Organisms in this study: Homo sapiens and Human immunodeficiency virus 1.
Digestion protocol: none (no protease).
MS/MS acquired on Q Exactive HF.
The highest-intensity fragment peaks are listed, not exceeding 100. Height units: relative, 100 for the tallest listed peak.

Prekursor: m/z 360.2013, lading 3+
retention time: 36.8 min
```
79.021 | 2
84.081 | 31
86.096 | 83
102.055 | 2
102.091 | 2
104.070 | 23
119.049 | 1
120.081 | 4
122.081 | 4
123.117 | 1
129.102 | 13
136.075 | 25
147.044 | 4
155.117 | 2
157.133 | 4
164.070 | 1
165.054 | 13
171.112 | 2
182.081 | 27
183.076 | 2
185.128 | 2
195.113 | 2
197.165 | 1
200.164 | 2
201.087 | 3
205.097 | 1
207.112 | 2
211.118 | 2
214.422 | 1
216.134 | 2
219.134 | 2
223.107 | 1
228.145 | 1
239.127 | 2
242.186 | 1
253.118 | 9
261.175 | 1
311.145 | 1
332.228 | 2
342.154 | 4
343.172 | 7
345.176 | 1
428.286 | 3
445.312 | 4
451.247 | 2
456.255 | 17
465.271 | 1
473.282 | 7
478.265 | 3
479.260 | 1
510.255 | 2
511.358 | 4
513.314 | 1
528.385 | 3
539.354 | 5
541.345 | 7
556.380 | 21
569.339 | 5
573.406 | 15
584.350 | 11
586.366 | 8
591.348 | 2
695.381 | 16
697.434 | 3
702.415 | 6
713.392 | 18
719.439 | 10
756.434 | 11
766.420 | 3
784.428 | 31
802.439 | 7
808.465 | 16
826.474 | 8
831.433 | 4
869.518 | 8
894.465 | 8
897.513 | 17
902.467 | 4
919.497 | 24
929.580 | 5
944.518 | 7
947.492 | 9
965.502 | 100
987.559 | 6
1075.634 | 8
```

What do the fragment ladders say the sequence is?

The 3+ precursor at m/z 360.2013 corresponds to a neutral mass of 1077.582 Da.

The y ladder begins at 19.018 (water plus a proton) and is read from the C-terminus:
y1 182.081: +163.063 = Y
y2 253.118: +71.037 = A
y4 510.255: +257.137 = a gap consistent with E + K, or R + T
y(n) 894.465: +384.210 = an unassigned stretch
y(n) 965.502: +71.037 = A
MH+ exceeds the last y ion by 113.09, corresponding to L/I

From the N-terminus, the b series, with one proton (1.007) as its origin:
b2 185.128: +184.121 = a gap consistent with A + L/I
b4 456.255: +271.127 = a gap consistent with D + R
b5 569.339: +113.084 = L/I
b6 697.434: +128.095 = K
b7 826.474: +129.040 = E
b8 897.513: +71.039 = A
Difference between MH+ less water and the last b ion: 163.07 = Y

Result: LA[271.127]LKEAY, incomplete where a mass is shown. L is written for L/I.

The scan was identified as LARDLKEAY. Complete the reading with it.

- RD: calculated 271.128, observed 271.127
Total: 1077.582 Da calculated, 1077.582 Da from the precursor.

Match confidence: very strong, 99%
Peak identities:
182.081  y1
253.118  y2
510.255  y4
894.465  y7
965.502  y8
185.128  b2
456.255  b4
569.339  b5
697.434  b6
826.474  b7
897.513  b8
164.070  y1-H2O
947.492  y8-H2O
808.465  b7-H2O
157.133  a2
541.345  a5
869.518  a8
183.076  int. EA-H2O
201.087  int. EA
228.145  int. AR
242.186  int. LK
343.172  int. ARD
513.314  int. RDLK
84.081  imm. K-NH3
86.096  imm. L/I
102.055  imm. E
136.075  imm. Y